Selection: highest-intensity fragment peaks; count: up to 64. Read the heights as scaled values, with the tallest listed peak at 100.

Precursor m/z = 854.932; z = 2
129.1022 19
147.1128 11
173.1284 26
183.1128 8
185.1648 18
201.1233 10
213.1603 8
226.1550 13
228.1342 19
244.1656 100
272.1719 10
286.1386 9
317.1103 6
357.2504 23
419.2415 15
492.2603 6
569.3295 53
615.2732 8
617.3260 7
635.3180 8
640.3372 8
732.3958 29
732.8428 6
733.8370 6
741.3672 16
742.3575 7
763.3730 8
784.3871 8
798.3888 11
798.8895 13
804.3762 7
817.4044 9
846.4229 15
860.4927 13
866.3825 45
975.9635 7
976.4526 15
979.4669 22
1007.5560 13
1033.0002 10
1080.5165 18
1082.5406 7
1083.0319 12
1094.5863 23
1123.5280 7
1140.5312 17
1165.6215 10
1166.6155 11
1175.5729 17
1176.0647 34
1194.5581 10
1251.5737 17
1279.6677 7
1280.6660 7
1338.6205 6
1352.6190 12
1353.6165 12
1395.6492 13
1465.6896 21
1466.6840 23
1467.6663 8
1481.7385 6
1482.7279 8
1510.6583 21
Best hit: LNSDNASFKYPDLPK [99%]
PTMs: none
Elemental formula: C77H117N19O25
Theoretical neutral mass: 1707.8468 Da
Intensity explained: 53%
Protein match: Putative outer membrane protein (Celly_1932, F0RD54)
Residues: 321-335
Order taken from the database: S3-D4, P11-D12
Peaks accounted for:
147.11	y1+
244.17	y2+
357.25	y3+
569.33	y5+
732.40	y6+
860.49	y7+
1007.56	y8+
1094.59	y9+
1165.62	y10+
1279.67	y11+
640.34	y11++
1481.74	y13+
741.37	y13++
798.39	y14++
228.13	b2+
615.27	b6+
1140.53	b10+
1352.62	b12+
1465.69	b13+
129.10	y1-H2O+
226.16	y2-H2O+
846.42	parent-NH3++
317.11	NSD internal
798.89	y14++ isotope
1166.62	y10+ isotope
1280.67	y11+ isotope
1353.62	b12+ isotope
1466.68	b13+ isotope

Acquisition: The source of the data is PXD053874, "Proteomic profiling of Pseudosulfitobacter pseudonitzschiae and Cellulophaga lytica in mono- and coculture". The study's record names Cellulophaga lytica and Pseudosulfitobacter pseudonitzschiae. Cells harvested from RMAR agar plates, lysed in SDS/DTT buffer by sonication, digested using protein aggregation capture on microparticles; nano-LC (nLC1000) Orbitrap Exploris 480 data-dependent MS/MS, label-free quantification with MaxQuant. Recorded for this sample: material: cells from agar colonies; medium: RMAR agar (1.2% agar). The proteins underwent trypsin digestion. The mass spectrometer used was Orbitrap Exploris 480, with HCD as the fragmentation method.